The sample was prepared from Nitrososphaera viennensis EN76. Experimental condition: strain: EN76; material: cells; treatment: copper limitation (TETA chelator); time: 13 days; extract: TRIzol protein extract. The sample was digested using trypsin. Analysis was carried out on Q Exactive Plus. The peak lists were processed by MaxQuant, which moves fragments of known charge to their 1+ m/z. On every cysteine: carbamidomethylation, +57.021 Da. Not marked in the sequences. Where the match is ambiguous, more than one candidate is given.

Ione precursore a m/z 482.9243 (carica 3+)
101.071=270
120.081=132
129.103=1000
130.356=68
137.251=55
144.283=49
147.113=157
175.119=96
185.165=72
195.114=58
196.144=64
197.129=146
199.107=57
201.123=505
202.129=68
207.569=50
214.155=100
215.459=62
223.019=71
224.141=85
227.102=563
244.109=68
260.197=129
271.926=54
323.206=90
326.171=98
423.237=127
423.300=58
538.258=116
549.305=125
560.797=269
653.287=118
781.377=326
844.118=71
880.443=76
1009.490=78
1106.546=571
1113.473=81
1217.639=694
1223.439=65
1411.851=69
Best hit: QLVPEVKDDTFR 99%
Modifications: none
Formula: C64H103N17O21
Theoretical neutral mass: 1445.7514 Da
Precursor mass error: -0.3 ppm
Share of listed intensity explained: 34%
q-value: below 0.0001
Taxon: Nitrososphaera viennensis
Precursor neutral mass: 1445.751 Da
What each peak is:
1106.546 y9
781.377 y6
101.071 a1
120.081 imm F
423.237 y3
549.305 b5-H2O
653.287 y5
538.258 y4
214.155 a2
326.171 int VPE
175.119 y1
323.206 b3-H2O
224.141 b2-H2O
1009.490 y8
880.443 y7